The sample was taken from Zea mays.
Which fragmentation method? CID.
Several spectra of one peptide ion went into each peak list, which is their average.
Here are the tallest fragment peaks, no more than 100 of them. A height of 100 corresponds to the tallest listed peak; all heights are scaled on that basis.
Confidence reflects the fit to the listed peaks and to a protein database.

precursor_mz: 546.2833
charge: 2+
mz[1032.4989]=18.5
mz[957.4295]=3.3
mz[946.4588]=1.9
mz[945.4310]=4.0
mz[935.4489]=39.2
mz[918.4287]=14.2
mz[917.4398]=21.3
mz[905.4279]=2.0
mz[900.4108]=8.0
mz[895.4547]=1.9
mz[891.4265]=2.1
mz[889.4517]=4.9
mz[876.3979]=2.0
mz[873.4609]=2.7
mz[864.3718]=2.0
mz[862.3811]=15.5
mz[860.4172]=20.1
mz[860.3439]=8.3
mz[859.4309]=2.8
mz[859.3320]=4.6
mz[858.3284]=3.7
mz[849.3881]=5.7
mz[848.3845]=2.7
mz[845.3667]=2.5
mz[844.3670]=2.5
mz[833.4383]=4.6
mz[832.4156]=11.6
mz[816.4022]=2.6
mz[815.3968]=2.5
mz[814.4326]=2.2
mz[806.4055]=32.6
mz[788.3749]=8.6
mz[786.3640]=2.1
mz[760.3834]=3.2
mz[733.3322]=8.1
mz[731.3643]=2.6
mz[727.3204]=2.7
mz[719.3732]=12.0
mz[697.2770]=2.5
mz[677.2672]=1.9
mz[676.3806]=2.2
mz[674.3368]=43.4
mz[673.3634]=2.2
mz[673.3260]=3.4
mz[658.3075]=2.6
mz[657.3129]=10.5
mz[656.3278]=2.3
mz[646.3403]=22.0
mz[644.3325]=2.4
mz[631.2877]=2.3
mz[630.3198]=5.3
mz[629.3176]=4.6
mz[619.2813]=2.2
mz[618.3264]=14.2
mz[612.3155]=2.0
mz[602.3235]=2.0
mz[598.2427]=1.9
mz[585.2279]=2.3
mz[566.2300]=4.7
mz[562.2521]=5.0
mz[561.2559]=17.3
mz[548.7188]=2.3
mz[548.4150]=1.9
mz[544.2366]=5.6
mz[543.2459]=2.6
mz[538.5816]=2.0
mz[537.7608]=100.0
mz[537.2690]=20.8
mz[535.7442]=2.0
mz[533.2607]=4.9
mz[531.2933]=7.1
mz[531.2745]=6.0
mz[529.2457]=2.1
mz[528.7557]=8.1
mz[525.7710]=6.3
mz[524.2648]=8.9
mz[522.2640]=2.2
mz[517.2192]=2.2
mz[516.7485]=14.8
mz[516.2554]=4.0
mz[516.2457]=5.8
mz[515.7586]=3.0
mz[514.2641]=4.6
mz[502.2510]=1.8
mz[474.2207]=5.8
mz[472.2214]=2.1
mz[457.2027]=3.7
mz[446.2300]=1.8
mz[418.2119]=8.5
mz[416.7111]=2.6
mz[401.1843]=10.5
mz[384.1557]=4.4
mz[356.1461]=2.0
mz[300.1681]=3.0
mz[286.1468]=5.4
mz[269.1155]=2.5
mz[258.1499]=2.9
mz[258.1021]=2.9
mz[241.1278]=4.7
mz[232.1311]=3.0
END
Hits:
- RESTSLWGR	almost certain
Modified residues: none
Formula: C46H74N16O15
Calculated mass: 1090.5520 Da
Matched intensity: 65%
Backbone bonds with an ion: 8 of 8
Protein: Photosystem II protein D1 (psbA, P48183)
Order taken from the database: none
Peak labels: 537.7608 (precursor-NH3++), 674.3368 (b6), 935.4489 (y8), 806.4055 (y7), 646.3403 (a6), 917.4398 (b8), 537.2690 (precursor-H2O++), 860.4172 (b7), 561.2559 (b5), 618.3264 (y5), 918.4287 (y8-NH3), 719.3732 (y6), 832.4156 (a7), 657.3129 (b6-NH3), 401.1843 (y3-NH3), 418.2119 (y3), 900.4108 (b8-NH3), 531.2933 (y4), 474.2207 (b4), 544.2366 (b5-NH3), 286.1468 (b2), 562.2521 (b5 13C), 533.2607 (a5), 889.4517 (a8), 514.2641 (y4-NH3), 457.2027 (b4-NH3), 232.1311 (y2), 300.1681 (int. LW), 258.1499 (a2), 543.2459 (b5-H2O), 658.3075 (b6-NH3 13C), 269.1155 (b2-NH3), 656.3278 (b6-H2O), 356.1461 (b3-NH3), 446.2300 (a4)